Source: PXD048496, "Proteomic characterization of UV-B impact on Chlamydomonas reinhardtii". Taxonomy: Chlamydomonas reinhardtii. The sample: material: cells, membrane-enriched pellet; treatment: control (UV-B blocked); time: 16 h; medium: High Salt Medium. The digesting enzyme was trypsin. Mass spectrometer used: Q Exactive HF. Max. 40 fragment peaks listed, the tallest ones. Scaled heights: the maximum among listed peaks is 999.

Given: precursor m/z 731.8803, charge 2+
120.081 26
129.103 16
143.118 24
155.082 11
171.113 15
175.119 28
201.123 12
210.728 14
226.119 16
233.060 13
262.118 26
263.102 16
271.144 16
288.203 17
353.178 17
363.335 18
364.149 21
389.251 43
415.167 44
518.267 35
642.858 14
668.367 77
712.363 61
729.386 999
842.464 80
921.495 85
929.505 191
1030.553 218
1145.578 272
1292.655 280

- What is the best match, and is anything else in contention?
  AVFDTSLPQDTIR - 99%

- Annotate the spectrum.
  120.081 F immonium
143.118 a2
171.113 b2
175.119 y1
201.123 SL internal
226.119 PQ internal
263.102 FD internal
288.203 y2
364.149 FDT internal
389.251 y3
712.363 y6-NH3
729.386 y6
842.464 y7
929.505 y8
1030.553 y9
1145.578 y10
1292.655 y11

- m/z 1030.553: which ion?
  m/z 1030.553, ion y9, the last 9 residues (TSLPQDTIR), charge 1+.

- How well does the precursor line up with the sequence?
  Taking 731.8805 as the calculated m/z, the error equals -0.2 ppm.

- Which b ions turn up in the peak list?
  b2.